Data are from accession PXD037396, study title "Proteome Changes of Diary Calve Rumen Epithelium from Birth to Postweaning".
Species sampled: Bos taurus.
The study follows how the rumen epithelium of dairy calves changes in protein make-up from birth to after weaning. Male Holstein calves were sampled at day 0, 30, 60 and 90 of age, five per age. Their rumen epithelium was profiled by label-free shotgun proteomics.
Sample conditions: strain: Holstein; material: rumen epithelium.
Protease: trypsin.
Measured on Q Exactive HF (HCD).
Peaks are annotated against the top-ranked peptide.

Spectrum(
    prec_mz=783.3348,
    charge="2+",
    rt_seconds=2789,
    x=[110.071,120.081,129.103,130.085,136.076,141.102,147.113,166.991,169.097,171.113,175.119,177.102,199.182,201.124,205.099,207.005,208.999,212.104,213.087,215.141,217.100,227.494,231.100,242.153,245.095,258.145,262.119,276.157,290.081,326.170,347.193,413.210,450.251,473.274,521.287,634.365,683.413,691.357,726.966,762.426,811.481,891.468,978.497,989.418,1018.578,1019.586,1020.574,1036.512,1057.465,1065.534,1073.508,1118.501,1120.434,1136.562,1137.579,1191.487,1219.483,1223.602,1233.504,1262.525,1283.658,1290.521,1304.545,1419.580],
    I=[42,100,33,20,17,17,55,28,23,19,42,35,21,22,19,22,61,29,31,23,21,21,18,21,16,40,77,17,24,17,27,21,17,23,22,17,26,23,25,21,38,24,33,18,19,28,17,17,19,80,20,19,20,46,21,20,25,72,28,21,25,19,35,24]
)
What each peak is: 120.08 = F immonium; 262.12 = b2; 147.11 = y1; 258.15 = y2-H2O; 1304.55 = y11; 129.10 = y1-H2O; 1233.50 = y10; 347.19 = y3; 1219.48 = b10; 691.36 = y6; 1262.53 = a11; 1191.49 = a10; 130.09 = y1-NH3; 1118.50 = y9; 1290.52 = b11; 989.42 = y8; 276.16 = y2; 245.10 = b2-NH3
Peptide matches:
1) FNADEFENMVAEK and a sodium ion in place of a proton (+21.982 Da), position not fixed by the fragments | fairly high
Taxon: Bos taurus
Observed mass: 1564.655 Da